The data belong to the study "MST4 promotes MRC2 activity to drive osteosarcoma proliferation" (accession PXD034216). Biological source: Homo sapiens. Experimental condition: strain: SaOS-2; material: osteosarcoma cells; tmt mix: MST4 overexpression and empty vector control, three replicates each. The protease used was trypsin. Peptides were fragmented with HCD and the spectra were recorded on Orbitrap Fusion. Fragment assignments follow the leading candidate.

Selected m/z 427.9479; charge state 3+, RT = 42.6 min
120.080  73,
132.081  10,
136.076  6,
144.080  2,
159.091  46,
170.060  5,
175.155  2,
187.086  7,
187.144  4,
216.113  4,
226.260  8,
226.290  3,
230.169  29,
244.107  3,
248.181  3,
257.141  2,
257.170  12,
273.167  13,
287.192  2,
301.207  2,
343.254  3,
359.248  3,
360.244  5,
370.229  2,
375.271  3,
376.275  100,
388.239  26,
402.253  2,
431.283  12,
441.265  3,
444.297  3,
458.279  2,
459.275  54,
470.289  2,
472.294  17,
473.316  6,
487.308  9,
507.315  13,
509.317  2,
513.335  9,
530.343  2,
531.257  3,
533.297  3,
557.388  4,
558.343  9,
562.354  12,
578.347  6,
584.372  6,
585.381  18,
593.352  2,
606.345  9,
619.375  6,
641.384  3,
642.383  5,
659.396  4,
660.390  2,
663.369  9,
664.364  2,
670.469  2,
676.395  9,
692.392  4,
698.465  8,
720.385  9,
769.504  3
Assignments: y1 +K[TMT6plex] at 376.28 | y2 +H at 513.34 | y2^2+ at 257.17 | y3 +A at 584.37 | b1 +[TMT6plex]-I at 343.25 | b2 +E at 472.29 | b3 +L at 585.38 | b4 +L at 698.47 | b5 +A at 769.50 | y1-NH3 at 359.25 | a2 at 444.30 | a3 at 557.39 | a4 at 670.47 | whole tag at 230.17
Leading candidate: [TMT6plex]-IELLAHK[TMT6plex]
Conf.: 99%
Mods: a TMT 6/10/11-plex tag on the N-terminus and a TMT 6/10/11-plex tag on K7
Chemical formula: C54[13C]8H106N12[15N]2O14
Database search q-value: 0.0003
Protein match: Sialate O-acetylesterase (SIAE, Q9HAT2)
Location: 412-418
Species: Homo sapiens
Stretches of unproven order: none